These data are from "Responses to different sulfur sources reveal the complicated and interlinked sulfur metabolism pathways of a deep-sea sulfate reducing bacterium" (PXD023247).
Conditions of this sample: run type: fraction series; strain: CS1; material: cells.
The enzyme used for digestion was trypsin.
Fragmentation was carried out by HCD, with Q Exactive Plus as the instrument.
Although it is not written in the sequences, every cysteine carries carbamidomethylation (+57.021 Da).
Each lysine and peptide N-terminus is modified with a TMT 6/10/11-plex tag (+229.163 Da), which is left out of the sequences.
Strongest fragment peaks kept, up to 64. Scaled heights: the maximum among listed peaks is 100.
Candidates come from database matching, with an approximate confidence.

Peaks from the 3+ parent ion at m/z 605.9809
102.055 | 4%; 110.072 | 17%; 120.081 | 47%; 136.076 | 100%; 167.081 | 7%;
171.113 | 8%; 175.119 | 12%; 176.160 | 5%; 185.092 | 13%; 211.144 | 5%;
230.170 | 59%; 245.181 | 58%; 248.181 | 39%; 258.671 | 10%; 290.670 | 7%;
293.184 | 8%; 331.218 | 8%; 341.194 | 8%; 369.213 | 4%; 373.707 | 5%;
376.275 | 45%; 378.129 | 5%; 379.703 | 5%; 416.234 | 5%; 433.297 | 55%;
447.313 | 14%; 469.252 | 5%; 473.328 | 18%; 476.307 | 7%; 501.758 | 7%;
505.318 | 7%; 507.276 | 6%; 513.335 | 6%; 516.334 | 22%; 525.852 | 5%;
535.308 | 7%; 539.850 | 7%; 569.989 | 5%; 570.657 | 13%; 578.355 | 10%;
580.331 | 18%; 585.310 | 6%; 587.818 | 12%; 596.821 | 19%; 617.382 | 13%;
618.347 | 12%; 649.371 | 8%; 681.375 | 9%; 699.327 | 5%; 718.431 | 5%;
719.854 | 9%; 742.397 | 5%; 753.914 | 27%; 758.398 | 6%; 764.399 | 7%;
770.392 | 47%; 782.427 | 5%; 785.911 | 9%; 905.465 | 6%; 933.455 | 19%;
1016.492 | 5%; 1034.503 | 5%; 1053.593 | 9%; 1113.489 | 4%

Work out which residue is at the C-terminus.
Lysine, K.

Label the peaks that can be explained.
E immonium at 102.06, F immonium at 120.08, Y immonium at 136.08, whole tag at 230.17, y3-CH4SO(2+) at 258.67, y3(2+) at 290.67, b1 at 331.22, y4(2+) at 341.19, y1 at 376.28, y2 at 433.30, y3-CH4SO at 516.33, y3 at 580.33, y4-CH4SO at 617.38, y4 at 681.38, y5-CH4SO at 718.43, a4 at 742.40, b4 at 770.39, y5 at 782.43, a5 at 905.47, b5 at 933.46, b6-H2O at 1016.49, b6 at 1034.50

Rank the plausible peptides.
TFEYYTTTM[+15.9949]GK (prob. 99%)

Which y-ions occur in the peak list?
y1, y2, y3, y4 and y5.

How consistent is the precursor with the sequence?
The computed m/z is 605.9795; the error is therefore +2.3 ppm.

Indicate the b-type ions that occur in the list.
b1, b4, b5 and b6.